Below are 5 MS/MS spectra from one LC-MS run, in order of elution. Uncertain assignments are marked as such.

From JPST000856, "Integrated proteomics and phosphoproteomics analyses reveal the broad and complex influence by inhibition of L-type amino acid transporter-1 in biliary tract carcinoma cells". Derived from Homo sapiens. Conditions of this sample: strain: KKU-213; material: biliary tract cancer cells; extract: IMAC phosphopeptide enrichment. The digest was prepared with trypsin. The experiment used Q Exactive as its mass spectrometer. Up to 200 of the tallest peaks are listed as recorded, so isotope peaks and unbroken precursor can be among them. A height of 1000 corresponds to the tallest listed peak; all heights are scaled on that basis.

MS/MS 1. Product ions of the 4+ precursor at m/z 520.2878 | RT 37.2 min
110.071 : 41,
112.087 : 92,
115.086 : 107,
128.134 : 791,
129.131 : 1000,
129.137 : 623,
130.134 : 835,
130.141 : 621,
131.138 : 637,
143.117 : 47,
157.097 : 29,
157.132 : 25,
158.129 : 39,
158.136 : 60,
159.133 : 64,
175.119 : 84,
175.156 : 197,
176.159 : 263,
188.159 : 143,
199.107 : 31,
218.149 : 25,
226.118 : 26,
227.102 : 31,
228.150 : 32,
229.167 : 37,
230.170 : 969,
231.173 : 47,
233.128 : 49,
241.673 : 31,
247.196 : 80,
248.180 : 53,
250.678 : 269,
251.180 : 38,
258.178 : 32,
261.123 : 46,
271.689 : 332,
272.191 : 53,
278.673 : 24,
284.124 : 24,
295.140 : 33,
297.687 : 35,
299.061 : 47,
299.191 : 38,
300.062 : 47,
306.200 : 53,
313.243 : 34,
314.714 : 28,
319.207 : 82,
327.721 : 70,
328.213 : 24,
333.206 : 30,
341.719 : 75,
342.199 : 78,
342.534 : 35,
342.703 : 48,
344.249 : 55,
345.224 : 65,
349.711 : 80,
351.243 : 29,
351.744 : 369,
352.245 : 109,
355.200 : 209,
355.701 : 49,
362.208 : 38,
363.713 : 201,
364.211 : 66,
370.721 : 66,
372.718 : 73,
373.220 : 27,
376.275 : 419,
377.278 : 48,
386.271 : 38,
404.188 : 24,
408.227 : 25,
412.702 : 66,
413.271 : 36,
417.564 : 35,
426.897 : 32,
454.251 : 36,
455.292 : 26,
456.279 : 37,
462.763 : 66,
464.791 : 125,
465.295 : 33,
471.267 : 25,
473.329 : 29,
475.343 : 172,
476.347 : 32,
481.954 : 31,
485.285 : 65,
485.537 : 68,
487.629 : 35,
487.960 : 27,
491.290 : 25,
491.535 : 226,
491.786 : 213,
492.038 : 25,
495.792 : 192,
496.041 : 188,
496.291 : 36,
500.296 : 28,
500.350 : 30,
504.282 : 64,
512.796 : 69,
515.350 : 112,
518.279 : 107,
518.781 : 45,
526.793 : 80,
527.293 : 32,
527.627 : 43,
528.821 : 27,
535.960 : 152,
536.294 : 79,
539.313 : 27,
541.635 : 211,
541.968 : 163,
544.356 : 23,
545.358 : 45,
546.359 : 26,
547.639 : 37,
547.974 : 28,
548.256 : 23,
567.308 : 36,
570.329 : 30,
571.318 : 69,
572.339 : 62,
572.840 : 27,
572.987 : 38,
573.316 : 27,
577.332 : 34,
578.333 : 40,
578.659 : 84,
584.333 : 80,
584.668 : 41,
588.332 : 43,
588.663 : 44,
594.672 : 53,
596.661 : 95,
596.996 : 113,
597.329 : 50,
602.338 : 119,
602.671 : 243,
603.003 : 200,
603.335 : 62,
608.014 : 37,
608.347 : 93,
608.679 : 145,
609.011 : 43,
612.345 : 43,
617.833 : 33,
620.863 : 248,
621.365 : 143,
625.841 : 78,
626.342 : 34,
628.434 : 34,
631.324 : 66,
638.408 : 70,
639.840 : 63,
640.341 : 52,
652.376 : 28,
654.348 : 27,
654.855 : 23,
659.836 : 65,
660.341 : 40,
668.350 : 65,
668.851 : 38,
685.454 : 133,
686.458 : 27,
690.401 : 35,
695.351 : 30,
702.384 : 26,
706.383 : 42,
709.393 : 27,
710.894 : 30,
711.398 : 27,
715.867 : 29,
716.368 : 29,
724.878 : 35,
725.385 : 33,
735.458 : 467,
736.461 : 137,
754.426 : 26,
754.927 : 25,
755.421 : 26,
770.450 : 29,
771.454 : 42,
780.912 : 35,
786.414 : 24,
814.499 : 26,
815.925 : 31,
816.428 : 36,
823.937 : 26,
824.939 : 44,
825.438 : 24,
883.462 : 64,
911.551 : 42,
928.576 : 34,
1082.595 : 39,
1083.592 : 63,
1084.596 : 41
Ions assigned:
- reporter ion, 129.13
- tag ion, 230.17
- reporter ion, 130.13
- reporter ion, 128.13
- reporter ion, 131.14
- reporter ion, 129.14
- reporter ion, 130.14
- y1, 376.28
- y4++, 351.74
- y9++, 620.86
- precursor-H3PO4++++, 495.79
- precursor-H3PO4++++ isotope, 496.04
- y9++ isotope, 621.37
- y4-NH3, 685.45
- y6++, 464.79
- y2-NH3, 515.35
- y4++ isotope, 352.25
- imm. R-NH3, 112.09
- b3-H3PO4, 584.33
- b7-H3PO4++, 526.79
- b6-H3PO4++, 462.76
- b4-H3PO4++, 370.72
- b10-H3PO4++, 668.35
- b9-H3PO4++, 639.84
- y8++, 572.34
- b9-H3PO4++ isotope, 640.34
- y1 isotope, 377.28
- tag ion isotope, 231.17
- y9-NH3++, 612.35
- y6-NH3, 911.55
- b10-H3PO4++ isotope, 668.85
- y6-NH3++, 456.28
- precursor-H3PO4++++ 2nd isotope, 496.29
- y10-NH3++, 690.40
- y3-NH3, 628.43
- y6, 928.58
- y6++ isotope, 465.30
- y2-NH3++, 258.18
- b7-H3PO4++ isotope, 527.29
- b2-H3PO4++, 228.15
- y7++, 528.82
- y8++ isotope, 572.84
- y4-NH3 isotope, 686.46
- y11-H2O++, 754.43
- y5-NH3, 814.50
- b2-H3PO4, 455.29
- y11-H2O++ isotope, 754.93
- internal PEG, 284.12
Top hit: [+229.1629]-S[+79.9663]RERPSQPEGLRK[+229.1629]
Match confidence: 98%
Lower-ranked matches: -
Mods: a TMT 6/10/11-plex tag on the N-terminus, phosphorylation on S1 and a TMT 6/10/11-plex tag on K13 | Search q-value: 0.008 | Source protein: Eukaryotic translation initiation factor 4 gamma 1 (EIF4G1, Q04637) | Observed mass: 2077.122 Da

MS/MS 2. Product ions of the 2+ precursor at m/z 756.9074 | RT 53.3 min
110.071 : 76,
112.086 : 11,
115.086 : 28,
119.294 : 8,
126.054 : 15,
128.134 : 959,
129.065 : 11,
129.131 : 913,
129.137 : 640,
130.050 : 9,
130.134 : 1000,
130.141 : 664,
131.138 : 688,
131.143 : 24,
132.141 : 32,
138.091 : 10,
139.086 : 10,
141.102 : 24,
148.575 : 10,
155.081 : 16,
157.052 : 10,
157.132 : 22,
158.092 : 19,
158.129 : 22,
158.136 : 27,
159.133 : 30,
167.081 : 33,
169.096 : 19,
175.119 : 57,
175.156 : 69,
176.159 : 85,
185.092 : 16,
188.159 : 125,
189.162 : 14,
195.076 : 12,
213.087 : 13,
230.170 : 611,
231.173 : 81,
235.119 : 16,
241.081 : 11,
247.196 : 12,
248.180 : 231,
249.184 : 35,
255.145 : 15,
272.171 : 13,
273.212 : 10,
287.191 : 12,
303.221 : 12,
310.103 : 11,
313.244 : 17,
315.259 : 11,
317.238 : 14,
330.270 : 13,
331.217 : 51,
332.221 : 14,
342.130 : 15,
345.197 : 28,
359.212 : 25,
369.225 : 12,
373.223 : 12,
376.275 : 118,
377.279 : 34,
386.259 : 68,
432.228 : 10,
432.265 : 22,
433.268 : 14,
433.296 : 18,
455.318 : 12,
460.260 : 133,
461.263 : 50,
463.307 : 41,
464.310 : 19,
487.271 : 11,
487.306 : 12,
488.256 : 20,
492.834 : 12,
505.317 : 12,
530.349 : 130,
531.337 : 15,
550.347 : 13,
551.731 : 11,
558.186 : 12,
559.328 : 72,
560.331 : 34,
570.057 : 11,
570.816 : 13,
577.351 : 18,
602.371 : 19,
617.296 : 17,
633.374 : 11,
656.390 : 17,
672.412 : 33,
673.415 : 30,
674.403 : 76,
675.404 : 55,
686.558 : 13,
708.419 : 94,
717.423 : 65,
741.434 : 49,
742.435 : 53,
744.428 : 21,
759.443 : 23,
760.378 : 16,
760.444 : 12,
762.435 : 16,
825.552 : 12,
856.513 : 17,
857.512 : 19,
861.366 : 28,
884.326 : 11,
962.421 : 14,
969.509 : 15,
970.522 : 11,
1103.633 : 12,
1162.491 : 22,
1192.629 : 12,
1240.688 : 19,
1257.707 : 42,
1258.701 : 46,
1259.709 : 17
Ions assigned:
- reporter ion, 130.13
- reporter ion, 128.13
- reporter ion, 129.13
- reporter ion, 131.14
- reporter ion, 130.14
- reporter ion, 129.14
- tag ion, 230.17
- b2, 460.26
- y1, 376.28
- tag ion isotope, 231.17
- y4, 674.40
- b3, 559.33
- y4 isotope, 675.40
- b1, 331.22
- b2 isotope, 461.26
- b5-H3PO4, 741.43
- y2, 463.31
- b3 isotope, 560.33
- y1 isotope, 377.28
- b4, 672.41
- reporter ion isotope, 132.14
- reporter ion, 131.14
- a2, 432.27
- y2 isotope, 464.31
- y3, 577.35
- y4-H2O, 656.39
- y6-H3PO4, 856.51
- a3, 531.34
- b1 isotope, 332.22
- a1, 303.22
Top hit: [+229.1629]-TEVLS[+79.9663]PNSK[+229.1629]
Match confidence: 99%
Lower-ranked matches: -
Mods: a TMT 6/10/11-plex tag on the N-terminus, phosphorylation on S5 and a TMT 6/10/11-plex tag on K9 | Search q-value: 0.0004 | Source protein: Histone-lysine N-methyltransferase 2C (KMT2C, Q8NEZ4) | Observed mass: 1511.800 Da

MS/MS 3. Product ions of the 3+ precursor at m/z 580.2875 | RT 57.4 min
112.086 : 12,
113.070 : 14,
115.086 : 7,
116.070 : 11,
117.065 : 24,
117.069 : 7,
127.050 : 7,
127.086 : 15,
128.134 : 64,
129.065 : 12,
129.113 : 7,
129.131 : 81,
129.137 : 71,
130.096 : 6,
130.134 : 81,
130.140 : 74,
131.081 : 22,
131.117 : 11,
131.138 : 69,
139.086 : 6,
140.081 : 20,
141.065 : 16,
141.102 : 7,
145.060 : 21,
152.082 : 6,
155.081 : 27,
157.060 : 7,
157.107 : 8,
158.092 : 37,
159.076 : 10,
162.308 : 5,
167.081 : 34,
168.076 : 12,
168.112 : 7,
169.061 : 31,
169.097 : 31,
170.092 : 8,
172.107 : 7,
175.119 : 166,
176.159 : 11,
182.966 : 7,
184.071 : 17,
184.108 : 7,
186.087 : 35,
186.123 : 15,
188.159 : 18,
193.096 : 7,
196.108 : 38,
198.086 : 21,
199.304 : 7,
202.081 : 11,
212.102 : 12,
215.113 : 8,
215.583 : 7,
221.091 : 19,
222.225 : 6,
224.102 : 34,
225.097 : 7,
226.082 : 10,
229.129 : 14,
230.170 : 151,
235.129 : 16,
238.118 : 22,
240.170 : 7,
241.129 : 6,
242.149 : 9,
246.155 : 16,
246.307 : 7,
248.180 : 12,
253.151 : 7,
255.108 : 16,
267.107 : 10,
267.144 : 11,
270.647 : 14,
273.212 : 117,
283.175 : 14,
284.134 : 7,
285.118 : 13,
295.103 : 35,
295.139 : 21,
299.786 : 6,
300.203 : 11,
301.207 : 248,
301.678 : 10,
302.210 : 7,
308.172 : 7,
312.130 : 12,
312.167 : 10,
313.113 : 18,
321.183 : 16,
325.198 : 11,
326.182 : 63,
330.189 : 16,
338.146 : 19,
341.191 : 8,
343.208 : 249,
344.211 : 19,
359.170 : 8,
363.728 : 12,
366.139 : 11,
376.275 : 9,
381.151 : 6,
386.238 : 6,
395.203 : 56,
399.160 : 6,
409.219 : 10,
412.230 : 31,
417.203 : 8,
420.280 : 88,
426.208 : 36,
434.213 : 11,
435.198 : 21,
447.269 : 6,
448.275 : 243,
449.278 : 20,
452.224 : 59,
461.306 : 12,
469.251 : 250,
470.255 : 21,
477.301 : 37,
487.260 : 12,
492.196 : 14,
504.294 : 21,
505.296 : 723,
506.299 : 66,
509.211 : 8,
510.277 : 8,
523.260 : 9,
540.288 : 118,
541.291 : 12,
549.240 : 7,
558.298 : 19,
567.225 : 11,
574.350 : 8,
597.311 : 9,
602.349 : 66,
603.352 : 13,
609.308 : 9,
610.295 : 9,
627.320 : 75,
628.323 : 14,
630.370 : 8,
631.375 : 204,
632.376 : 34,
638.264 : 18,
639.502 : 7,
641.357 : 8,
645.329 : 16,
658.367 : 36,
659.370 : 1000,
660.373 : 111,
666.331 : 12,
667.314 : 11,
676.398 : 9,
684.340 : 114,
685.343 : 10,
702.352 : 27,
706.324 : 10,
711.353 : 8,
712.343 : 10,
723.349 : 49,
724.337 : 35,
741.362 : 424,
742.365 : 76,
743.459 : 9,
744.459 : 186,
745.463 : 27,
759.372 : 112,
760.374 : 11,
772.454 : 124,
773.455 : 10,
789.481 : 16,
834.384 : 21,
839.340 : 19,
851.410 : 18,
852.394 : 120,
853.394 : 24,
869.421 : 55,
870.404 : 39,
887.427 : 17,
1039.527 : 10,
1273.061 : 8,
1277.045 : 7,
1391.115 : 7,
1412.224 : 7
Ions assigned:
- b5, 659.37
- b3, 505.30
- y9-H3PO4, 741.36
- y5-H3PO4, 469.25
- y3, 343.21
- b1, 301.21
- b2, 448.28
- a5, 631.38
- a6, 744.46
- y1, 175.12
- tag ion, 230.17
- b6, 772.45
- y6-H3PO4, 540.29
- a1, 273.21
- y8-H3PO4, 684.34
- b5 isotope, 660.37
- a2, 420.28
- reporter ion, 130.13
- reporter ion, 129.13
- y9-H3PO4 isotope, 742.37
- y7-H3PO4, 627.32
- reporter ion, 130.14
- reporter ion, 129.14
- reporter ion, 131.14
- b3 isotope, 506.30
- b4, 602.35
- reporter ion, 128.13
- y3-NH3, 326.18
- y10-H3PO4, 869.42
- a3, 477.30
- y1-NH3, 158.09
- internal QG, 186.09
- a5 isotope, 632.38
- y4-H3PO4, 412.23
- internal PA, 169.10
- a6 isotope, 745.46
- internal GP, 155.08
- internal GS-CO, 117.07
- internal SA-CO, 131.08
- y5-H3PO4 isotope, 470.26
- internal GS, 145.06
- b2 isotope, 449.28
- y3 isotope, 344.21
- y9, 839.34
- y6, 638.26
- internal GGS-H2O, 184.07
- y5-H3PO4++, 235.13
- y2, 246.16
- internal SA-H2O, 141.07
- internal GP-CO, 127.09
- y4-H2O, 492.20
- y2-NH3, 229.13
- y7-H3PO4 isotope, 628.32
- y6-H3PO4++, 270.65
- b4 isotope, 603.35
- internal GPG, 212.10
- imm. R-NH3, 112.09
- y6-H3PO4 isotope, 541.29
- internal AG, 129.07
- internal GGS, 202.08
- y3-H2O, 325.20
- y5, 567.23
- b6 isotope, 773.46
- internal SA, 159.08
- y12-H3PO4, 1039.53
- y8-H3PO4 isotope, 685.34
- internal LQ, 242.15
- y1-H2O, 157.11
- internal FGPG, 359.17
- b5-H2O, 641.36
- a4, 574.35
- imm. R, 129.11
- b1 isotope, 302.21
- internal GS-H2O, 127.05
- internal PA-CO, 141.10
- y3++, 172.11
Top hit: [+229.1629]-AFGPGLQGGSAGS[+79.9663]PAR
Match confidence: 99%
Lower-ranked matches: -
Mods: a TMT 6/10/11-plex tag on the N-terminus and phosphorylation on S13 | Source protein: Filamin-A (FLNA, P21333) | Observed mass: 1737.841 Da

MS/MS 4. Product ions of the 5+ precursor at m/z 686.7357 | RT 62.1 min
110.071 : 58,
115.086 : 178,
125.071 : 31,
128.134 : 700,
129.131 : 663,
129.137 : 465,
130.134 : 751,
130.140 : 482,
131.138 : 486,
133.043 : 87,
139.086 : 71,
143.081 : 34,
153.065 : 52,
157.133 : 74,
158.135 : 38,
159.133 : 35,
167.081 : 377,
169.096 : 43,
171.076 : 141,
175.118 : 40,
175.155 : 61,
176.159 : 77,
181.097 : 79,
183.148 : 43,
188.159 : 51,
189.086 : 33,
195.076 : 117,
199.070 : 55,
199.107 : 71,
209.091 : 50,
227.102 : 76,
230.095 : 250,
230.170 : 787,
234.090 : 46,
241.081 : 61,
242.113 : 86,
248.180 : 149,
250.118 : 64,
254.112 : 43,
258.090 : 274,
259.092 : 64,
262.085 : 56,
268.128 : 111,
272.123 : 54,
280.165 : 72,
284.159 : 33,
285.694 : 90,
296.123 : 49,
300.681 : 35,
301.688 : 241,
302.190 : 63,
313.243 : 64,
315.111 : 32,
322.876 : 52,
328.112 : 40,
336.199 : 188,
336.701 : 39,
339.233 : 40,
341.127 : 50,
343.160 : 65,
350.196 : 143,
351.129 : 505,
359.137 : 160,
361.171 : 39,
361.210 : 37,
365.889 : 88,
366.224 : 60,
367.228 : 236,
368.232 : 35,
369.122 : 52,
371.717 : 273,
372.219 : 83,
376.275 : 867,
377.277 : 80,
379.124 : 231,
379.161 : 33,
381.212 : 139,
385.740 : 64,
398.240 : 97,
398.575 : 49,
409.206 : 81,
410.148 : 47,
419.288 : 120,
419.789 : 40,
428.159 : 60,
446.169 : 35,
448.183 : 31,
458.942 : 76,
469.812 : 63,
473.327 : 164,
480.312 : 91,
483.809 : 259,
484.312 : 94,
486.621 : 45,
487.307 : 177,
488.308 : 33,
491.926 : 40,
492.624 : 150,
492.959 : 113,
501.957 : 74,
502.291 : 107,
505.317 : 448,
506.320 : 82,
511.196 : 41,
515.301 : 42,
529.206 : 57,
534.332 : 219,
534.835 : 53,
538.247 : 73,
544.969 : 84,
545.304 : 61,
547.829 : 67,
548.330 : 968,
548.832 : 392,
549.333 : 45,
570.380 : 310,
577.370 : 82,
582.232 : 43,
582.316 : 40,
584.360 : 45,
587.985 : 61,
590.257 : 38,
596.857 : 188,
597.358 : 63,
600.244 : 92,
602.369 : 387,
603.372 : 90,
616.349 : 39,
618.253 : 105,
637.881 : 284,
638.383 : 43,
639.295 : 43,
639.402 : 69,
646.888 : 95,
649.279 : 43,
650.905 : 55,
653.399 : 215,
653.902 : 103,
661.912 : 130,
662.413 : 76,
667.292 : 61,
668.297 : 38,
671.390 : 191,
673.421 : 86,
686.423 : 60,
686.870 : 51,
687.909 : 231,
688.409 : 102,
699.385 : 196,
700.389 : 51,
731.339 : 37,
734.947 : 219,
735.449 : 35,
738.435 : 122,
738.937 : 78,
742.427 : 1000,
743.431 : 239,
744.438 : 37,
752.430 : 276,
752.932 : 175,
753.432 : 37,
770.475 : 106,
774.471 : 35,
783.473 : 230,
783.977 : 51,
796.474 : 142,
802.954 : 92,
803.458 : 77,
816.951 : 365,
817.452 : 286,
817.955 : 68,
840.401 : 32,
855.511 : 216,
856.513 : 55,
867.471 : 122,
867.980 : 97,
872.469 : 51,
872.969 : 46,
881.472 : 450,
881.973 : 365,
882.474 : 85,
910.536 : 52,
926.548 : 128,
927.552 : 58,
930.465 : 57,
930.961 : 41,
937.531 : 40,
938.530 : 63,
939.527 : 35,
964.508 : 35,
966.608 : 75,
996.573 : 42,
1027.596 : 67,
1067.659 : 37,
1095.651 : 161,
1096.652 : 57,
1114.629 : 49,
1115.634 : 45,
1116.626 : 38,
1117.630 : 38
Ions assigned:
- y5-H3PO4, 742.43
- b5++, 548.33
- y1, 376.28
- tag ion, 230.17
- reporter ion, 130.13
- reporter ion, 128.13
- reporter ion, 129.13
- reporter ion, 131.14
- reporter ion, 130.14
- reporter ion, 129.14
- b11-H3PO4++, 881.47
- y2, 505.32
- b5++ isotope, 548.83
- y3, 602.37
- b11-H3PO4++ isotope, 881.97
- b10-H3PO4++, 816.95
- b10-H3PO4++ isotope, 817.45
- b9-H3PO4++, 752.43
- internal PC[+57.0215], 258.09
- y5-H3PO4++, 371.72
- b4++, 483.81
- internal PC[+57.0215]-CO, 230.10
- y3++, 301.69
- y5-H3PO4 isotope, 743.43
- b1, 367.23
- y6-H3PO4, 855.51
- b7++, 653.40
- y4-H3PO4, 671.39
- y4-H3PO4++, 336.20
- b6++, 596.86
- y2-H2O, 487.31
- b9-H3PO4++ isotope, 752.93
- b5, 1095.65
- internal PC[+57.0215]T, 359.14
- internal TS-H2O, 171.08
- y7-H3PO4, 926.55
- b3++, 419.29
- internal PC[+57.0215]TSTA, 618.25
- b7++ isotope, 653.90
- b6+++, 398.24
- b4++ isotope, 484.31
- b2, 480.31
- y3 isotope, 603.37
- b5+++, 365.89
- imm. C(cam), 133.04
- b11-H3PO4++ 2nd isotope, 882.47
- y5-H3PO4++ isotope, 372.22
- y2 isotope, 506.32
- y1 isotope, 377.28
- internal EP, 227.10
- b4, 966.61
- internal EP-CO, 199.11
- b10-H3PO4++ 2nd isotope, 817.96
- y8-H3PO4, 1027.60
- internal EE, 259.09
- b6++ isotope, 597.36
- y3++ isotope, 302.19
- internal EE-H2O, 241.08
- b5+++ isotope, 366.22
- imm. H, 110.07
- y7-H3PO4 isotope, 927.55
- b5 isotope, 1096.65
- b11++, 930.47
- internal C[+57.0215]T, 262.09
- y6-H3PO4 isotope, 856.51
- b4+++, 322.88
- internal EP-H2O, 209.09
- internal PC[+57.0215]T-H2O, 341.13
- b6+++ isotope, 398.58
- y9-H3PO4, 1114.63
- internal C[+57.0215]T-CO, 234.09
- b5++ 2nd isotope, 549.33
- y9-H3PO4 isotope, 1115.63
- y3-H2O, 584.36
- b11++ isotope, 930.96
- b3++ isotope, 419.79
- a1, 339.23
- internal K[+229.1629]EE, 616.35
- internal TSTA, 361.17
- y4-H3PO4++ isotope, 336.70
- a5, 1067.66
- y5-H3PO4 2nd isotope, 744.44
- b9-H3PO4++ 2nd isotope, 753.43
- b1 isotope, 368.23
- internal PC[+57.0215]TS, 446.17
- internal TS, 189.09
- y2-H2O isotope, 488.31
- y5, 840.40
Top hit: [+229.1629]-HIK[+229.1629]EEPLS[+79.9663]EEEPC[+57.0215]TSTAIAS[+79.9663]PEK[+229.1629]
Match confidence: 99%
Lower-ranked matches: -
Mods: a TMT 6/10/11-plex tag on the N-terminus, a TMT 6/10/11-plex tag on K3, phosphorylation on S8, carbamidomethylation on C13, phosphorylation on S20 and a TMT 6/10/11-plex tag on K23 | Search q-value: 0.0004 | Source protein: Nucleolar protein 58 (NOP58, Q9Y2X3) | Observed mass: 3428.642 Da

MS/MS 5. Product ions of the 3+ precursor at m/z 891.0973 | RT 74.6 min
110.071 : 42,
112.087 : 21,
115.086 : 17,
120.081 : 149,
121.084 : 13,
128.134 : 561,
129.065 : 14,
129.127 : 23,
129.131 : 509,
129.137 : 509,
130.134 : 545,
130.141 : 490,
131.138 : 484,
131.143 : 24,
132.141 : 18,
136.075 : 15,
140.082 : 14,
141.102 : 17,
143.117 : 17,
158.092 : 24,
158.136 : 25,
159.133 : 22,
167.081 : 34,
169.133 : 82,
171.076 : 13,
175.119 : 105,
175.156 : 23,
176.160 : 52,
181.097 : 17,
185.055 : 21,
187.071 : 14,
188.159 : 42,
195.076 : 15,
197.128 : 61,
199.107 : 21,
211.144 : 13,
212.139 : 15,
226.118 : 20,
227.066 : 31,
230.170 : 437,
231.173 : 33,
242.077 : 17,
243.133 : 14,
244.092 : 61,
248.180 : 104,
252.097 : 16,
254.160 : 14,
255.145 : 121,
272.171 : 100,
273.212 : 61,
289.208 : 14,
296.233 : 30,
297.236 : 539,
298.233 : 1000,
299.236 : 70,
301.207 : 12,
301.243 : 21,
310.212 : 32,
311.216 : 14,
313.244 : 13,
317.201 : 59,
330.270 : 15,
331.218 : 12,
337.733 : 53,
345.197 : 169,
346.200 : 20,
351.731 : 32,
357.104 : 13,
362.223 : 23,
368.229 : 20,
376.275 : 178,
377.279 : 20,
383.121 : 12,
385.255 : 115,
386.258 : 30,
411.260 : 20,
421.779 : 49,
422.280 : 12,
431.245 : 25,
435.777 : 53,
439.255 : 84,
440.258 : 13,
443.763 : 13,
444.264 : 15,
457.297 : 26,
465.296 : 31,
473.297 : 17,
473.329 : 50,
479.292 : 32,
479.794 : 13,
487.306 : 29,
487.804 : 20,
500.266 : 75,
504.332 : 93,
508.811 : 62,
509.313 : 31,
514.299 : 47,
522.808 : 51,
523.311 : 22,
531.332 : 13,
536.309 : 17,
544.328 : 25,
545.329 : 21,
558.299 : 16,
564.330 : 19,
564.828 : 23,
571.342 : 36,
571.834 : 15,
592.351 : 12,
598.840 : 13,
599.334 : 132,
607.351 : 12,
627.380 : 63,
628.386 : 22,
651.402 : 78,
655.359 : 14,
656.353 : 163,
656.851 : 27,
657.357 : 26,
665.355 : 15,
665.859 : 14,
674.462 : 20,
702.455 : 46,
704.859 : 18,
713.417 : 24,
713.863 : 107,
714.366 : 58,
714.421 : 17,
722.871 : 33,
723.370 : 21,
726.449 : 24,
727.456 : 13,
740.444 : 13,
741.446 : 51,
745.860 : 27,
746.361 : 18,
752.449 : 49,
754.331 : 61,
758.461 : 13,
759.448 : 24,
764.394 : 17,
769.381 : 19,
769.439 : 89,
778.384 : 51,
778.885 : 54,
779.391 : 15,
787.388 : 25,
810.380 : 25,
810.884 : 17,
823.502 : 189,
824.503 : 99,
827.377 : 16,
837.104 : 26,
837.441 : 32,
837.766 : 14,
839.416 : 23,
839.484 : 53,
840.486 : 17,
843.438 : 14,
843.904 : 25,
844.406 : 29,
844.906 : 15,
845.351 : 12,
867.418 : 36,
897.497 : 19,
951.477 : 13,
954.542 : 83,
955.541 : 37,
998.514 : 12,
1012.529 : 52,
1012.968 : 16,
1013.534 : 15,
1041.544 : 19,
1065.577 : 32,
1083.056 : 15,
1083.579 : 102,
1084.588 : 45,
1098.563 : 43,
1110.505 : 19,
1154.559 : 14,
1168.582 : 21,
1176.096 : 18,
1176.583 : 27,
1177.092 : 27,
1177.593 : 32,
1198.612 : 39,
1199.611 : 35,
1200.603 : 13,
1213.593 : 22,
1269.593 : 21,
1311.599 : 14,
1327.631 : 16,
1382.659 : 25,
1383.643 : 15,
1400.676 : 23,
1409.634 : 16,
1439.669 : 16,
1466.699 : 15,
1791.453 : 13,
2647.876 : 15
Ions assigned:
- reporter ion, 128.13
- reporter ion, 130.13
- reporter ion, 129.14
- reporter ion, 129.13
- reporter ion, 130.14
- reporter ion, 131.14
- tag ion, 230.17
- y7, 823.50
- b1, 345.20
- y2-NH3, 255.15
- y3, 385.26
- y1, 175.12
- y9, 1083.58
- y2, 272.17
- y7 isotope, 824.50
- internal PVLE, 439.26
- y8, 954.54
- y5, 627.38
- a1, 317.20
- b4++, 435.78
- b6++, 522.81
- y4, 514.30
- b2, 702.46
- y9 isotope, 1084.59
- y10, 1198.61
- y8 isotope, 955.54
- y10 isotope, 1199.61
- tag ion isotope, 231.17
- b2++, 351.73
- internal PVL, 310.21
- b5++, 479.29
- y9-H2O, 1065.58
- y3 isotope, 386.26
- b10-H3PO4++, 745.86
- b11-H3PO4++, 810.38
- y12-H3PO4, 1382.66
- y1-NH3, 158.09
- reporter ion, 131.14
- y6, 726.45
- reporter ion, 129.13
- y5 isotope, 628.39
- b6++ isotope, 523.31
- imm. R-NH3, 112.09
- y3-NH3, 368.23
- a2, 674.46
- b1 isotope, 346.20
- b10-H3PO4++ isotope, 746.36
- reporter ion isotope, 132.14
- b11-H3PO4++ isotope, 810.88
- y2-H2O, 254.16
- internal PVL isotope, 311.22
- internal PVLE isotope, 440.26
- b5++ isotope, 479.79
- y6 isotope, 727.46
Top hit: [+229.1629]-DK[+229.1629]PASSM[+15.9949]S[+79.9663]DDEMPVLEIPR
Match confidence: 80%
Lower-ranked matches: [+229.1629]-DK[+229.1629]PASS[+79.9663]M[+15.9949]SDDEMPVLEIPR, probability 15%
The site of the modification is ambiguous.
Source protein: Transcriptional-regulating factor 1 (TRERF1, Q96PN7) | Observed mass: 2670.270 Da